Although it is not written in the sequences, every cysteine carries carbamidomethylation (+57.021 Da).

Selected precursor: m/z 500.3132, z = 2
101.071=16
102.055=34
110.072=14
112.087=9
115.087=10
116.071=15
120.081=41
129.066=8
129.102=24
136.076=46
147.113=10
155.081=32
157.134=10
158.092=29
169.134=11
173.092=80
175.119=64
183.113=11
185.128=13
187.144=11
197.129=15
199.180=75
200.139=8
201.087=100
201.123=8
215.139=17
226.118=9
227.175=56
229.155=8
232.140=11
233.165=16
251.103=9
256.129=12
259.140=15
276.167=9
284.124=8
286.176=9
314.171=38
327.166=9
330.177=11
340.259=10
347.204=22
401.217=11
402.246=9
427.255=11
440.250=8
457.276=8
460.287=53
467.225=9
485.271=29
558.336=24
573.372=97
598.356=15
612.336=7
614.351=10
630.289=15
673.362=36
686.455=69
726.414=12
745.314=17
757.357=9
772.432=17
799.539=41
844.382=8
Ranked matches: {"AEIIILATR": "confident"}
Calculated mass: 998.6124 Da
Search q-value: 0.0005
From protein: 40S ribosomal protein S3 (bma-rps-3, A0A0J9XU21)
Position in protein: 49-57
Protein's organism: Brugia malayi
Stretches of unproven order: A1-E2
Ion assignments:
m/z 201.087: b2
m/z 573.372: y5
m/z 173.092: a2
m/z 199.180: int II-CO
m/z 686.455: y6
m/z 175.119: y1
m/z 227.175: int II
m/z 460.287: y4
m/z 799.539: y7
m/z 314.171: b3
m/z 102.055: imm. E
m/z 158.092: y1-NH3
m/z 347.204: y3
m/z 259.140: y2-NH3
m/z 185.128: int LA
m/z 330.177: y3-NH3
m/z 427.255: b4
m/z 157.134: int LA-CO
m/z 340.259: int III
m/z 276.167: y2
m/z 112.087: imm. R-NH3
m/z 286.176: a3

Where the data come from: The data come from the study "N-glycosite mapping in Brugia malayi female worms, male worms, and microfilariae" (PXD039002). The sample was prepared from Brugia malayi. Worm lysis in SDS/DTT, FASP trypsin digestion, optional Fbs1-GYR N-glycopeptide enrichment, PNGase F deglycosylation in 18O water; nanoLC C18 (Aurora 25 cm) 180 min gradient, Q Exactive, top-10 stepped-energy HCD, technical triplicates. Sample details: material: microfilariae; time: microfilariae; treatment: PNGase F deglycosylation in 18O water; extract: total tryptic peptides (no enrichment). Protein digestion was performed with trypsin. MS/MS on Q Exactive, fragmentation by HCD.